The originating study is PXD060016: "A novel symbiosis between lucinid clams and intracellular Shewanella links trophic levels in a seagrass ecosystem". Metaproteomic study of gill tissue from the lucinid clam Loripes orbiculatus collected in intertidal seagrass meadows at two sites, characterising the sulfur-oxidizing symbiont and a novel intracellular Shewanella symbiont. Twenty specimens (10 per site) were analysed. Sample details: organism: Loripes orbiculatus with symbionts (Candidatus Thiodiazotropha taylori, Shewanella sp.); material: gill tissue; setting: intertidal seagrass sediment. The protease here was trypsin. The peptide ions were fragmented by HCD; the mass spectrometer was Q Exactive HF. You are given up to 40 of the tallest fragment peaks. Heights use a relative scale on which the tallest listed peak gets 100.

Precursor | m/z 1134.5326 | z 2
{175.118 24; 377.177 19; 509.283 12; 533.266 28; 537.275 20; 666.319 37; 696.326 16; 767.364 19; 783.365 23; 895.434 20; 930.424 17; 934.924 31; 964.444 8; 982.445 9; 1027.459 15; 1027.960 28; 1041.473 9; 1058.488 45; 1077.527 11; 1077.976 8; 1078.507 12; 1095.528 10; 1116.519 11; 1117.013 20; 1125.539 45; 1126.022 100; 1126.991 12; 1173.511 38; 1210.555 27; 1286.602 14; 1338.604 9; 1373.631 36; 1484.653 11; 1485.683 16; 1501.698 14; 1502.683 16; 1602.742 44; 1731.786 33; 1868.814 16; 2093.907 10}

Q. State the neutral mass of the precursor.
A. A neutral mass of 2267.051 Da follows from (m/z − 1.00728) × 2.

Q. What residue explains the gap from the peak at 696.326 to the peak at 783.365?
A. For a gap of 87.039, the match is serine (S), with residue mass 87.032.

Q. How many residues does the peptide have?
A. It has 20 residues.

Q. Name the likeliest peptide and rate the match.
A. LTGQHETQSIDQFSYGVSDR
Match probability: 99%
Alternative assignments: none

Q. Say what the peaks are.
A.
mz,ion
175.118,y1
377.177,y3
509.283,a5
533.266,y5
537.275,b5
666.319,b6
696.326,y6
767.364,b7
783.365,y7
895.434,b8
930.424,y8
934.924,y16^2
964.444,b9-18
982.445,b9
1027.459,y18^2
1027.960,y18^2 M+1
1041.473,y9-17
1058.488,y9
1077.527,b10-18
1077.976,y19^2
1078.507,b10-17
1095.528,b10
1125.539,precursor-18^2
1126.022,precursor-17^2
1173.511,y10
1210.555,b11
1286.602,y11
1338.604,b12
1373.631,y12
1484.653,y13-17
1485.683,b13
1501.698,y13
1602.742,y14
1731.786,y15
1868.814,y16
2093.907,b19

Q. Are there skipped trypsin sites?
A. None.

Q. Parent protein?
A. Glutamine synthetase (JAZ07_19080, A0A9E4P3A1, Candidatus Thiodiazotropha), residues 271 to 290.

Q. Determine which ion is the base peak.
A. m/z 1126.022 is precursor-17^2: the whole peptide after loss of ammonia.